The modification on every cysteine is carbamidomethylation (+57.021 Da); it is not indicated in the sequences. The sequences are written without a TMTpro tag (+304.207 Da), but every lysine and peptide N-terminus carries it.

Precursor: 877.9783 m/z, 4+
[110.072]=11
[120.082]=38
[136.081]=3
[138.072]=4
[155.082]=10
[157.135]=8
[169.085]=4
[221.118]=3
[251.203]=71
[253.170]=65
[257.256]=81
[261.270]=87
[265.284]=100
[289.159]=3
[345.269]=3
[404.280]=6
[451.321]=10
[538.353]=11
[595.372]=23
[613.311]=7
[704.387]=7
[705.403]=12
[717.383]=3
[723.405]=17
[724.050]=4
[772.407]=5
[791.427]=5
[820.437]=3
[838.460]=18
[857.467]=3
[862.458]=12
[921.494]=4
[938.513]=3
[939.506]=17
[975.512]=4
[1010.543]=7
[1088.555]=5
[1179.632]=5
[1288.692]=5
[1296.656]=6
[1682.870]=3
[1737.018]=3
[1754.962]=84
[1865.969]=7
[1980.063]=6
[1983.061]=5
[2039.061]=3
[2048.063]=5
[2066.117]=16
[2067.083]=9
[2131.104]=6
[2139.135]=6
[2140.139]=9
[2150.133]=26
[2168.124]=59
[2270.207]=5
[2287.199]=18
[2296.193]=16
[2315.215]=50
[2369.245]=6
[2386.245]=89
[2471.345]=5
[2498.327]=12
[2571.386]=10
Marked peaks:
ion	m/z
Imm-H	110.072
Imm-F	120.082
b1+	404.280
y1+	451.321
y2+	538.353
y3+	595.372
b9++	613.311
b4+	704.387
b19+++	772.407
b5+	791.427
y5-H2O+	820.437
y5+	838.460
b22+++	857.467
b6+	862.458
y6-H2O+	921.494
y6+	939.506
y7+	1010.543
b8+	1088.555
b10+	1296.656
b16+	1980.063
b17+	2067.083
a18+	2140.139
b18-H2O+	2150.133
b18+	2168.124
b19+	2315.215
b20-NH3+	2369.245
b20+	2386.245
Putative IDs:
- VANDSAPEHALRPGFLSTFALATDQGSK - 0.90
Mods: only the fixed ones
Formula: C143[13C]14H248N38[15N]4O48
Monoisotopic mass: 3507.8607 Da
Precursor error: +6.7 ppm
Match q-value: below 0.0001
Taxon: Cricetulus griseus
Precursor neutral mass: 3507.884 Da
Residues the ladder does not order: A2-D4, P7-E8, L11-L16, D24-Q25

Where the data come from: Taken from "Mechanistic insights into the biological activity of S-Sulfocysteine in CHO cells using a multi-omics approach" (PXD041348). Species of origin: Cricetulus griseus. Experimental condition: run type: fraction series; strain: CHO-K1 GS; material: cells; extract: tryptic peptides, high pH reversed-phase fraction; fraction: fraction 4. Digestion enzyme: trypsin. The mass spectrometer was timsTOF Pro.